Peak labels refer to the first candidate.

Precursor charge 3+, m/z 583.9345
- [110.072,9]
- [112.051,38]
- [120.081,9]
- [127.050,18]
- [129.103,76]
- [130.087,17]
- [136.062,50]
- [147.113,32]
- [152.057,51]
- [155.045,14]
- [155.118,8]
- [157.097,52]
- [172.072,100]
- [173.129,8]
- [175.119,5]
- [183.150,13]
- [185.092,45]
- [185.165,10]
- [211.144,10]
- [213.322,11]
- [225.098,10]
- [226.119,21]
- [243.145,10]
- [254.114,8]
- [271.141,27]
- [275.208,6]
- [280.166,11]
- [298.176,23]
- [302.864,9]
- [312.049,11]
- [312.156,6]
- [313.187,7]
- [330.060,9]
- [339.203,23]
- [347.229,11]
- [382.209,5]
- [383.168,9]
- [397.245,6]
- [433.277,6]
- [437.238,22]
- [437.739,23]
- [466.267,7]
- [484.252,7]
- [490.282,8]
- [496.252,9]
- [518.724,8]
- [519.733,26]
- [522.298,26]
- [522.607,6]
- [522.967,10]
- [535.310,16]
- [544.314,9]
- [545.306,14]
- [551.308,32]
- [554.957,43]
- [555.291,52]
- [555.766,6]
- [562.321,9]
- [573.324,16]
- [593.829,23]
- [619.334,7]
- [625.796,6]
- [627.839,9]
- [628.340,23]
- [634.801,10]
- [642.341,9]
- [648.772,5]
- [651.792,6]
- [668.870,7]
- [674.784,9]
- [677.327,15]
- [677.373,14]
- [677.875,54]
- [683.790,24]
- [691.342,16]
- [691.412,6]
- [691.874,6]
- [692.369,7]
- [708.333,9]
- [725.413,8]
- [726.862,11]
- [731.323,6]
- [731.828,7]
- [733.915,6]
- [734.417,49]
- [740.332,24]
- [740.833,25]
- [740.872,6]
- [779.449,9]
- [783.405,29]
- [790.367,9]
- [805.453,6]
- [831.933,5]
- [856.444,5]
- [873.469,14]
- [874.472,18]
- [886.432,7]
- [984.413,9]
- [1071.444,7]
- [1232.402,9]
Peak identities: 147.113 y1 +K, 347.229 y3 +SI, 573.324 y5 +PE, 984.413 y8 +PM[Oxidation]S[Phospho], 1071.444 y9 +S, 683.790 y12++ +ASH, 172.072 b2 +GN, 271.141 b3 +V, 129.103 y1-H2O, 130.087 y1-NH3, 642.341 y6-H3PO4, 886.432 y8-H3PO4, 555.766 y10-H3PO4++, 634.801 y12-H3PO4++, 651.792 y12-CH4SO++, 674.784 y12-H2O++, 691.342 y13-H3PO4++, 731.323 y13-H2O++, 740.872 y14-H3PO4++, 155.045 b2-NH3, 254.114 b3-NH3, 243.145 a3, 383.168 internal ASHS, 110.072 imm H, 731.828 y13-H2O++ 13C
Putative peptide: GNVLASHSPM[Oxidation]S[Phospho]PESIK
Conf.: 75%
Other contenders: GNVLASHS[Phospho]PM[Oxidation]SPESIK 20%
Source protein: Dedicator of cytokinesis protein 3 (DOCK3, Q8IZD9)
Position in protein: 1648-1663

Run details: Species sampled: Homo sapiens. Sample details: material: brain tissue, entorhinal cortex; clinical group: Alzheimer's disease (Braak stage III-IV); extract: Fe(III)-IMAC phosphopeptide enrichment. The digest was prepared with trypsin. Acquisition: HCD on Q Exactive HF.